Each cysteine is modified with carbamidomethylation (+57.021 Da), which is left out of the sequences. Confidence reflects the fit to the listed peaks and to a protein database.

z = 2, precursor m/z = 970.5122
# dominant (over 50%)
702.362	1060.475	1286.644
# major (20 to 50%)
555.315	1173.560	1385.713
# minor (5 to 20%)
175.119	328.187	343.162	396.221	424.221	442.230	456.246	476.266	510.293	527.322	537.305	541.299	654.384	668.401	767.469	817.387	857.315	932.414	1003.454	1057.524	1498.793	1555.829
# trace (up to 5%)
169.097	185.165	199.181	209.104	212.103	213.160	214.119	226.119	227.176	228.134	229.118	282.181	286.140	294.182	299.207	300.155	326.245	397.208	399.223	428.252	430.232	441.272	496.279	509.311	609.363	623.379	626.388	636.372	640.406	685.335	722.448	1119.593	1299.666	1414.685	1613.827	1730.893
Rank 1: VGGLDLVLIGADDPEAMVR [99%]
Modified residues: none
Formula: C84H142N22O28S
Mass error: +0.7 ppm
Explained intensity: 79%
Cleavages seen: 13 of 18
From protein: Adenosine kinase (adoK, A0ABY3Z800)
Species: Streptomyces rimosus
Peak labels:
y_1 175.119
LV-CO internal 185.165
LI-CO internal 199.181
LV internal 213.160
b_3 214.119
LI internal 227.176
GGL internal 228.134
LD internal 229.118
GLD internal 286.140
LVL internal 326.245
DLV internal 328.187
GGLD internal 343.162
GLDL internal 399.223
b_5-H2O 424.221
LDLV internal 441.272
b_5 442.230
y_4 476.266
a_6 527.322
b_6-H2O 537.305
b_6 555.315
a_7 626.388
b_7-H2O 636.372
b_7 654.384
y_6-NH3 685.335
y_6 702.362
b_8 767.469
y_7 817.387
y_8 932.414
y_9 1003.454
y_10 1060.475
y_11 1173.560
y_12 1286.644
y_13 1385.713
y_14 1498.793
y_15 1613.827

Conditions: The sample was taken from Streptomyces rimosus subsp. rimosus. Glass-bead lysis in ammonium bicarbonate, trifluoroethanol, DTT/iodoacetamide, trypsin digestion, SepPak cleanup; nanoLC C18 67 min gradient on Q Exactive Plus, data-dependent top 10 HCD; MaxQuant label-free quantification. Recorded for this sample: material: cells. Digestion: trypsin. Multiply charged fragments may be listed at their singly charged m/z, since the data were charge-deconvoluted.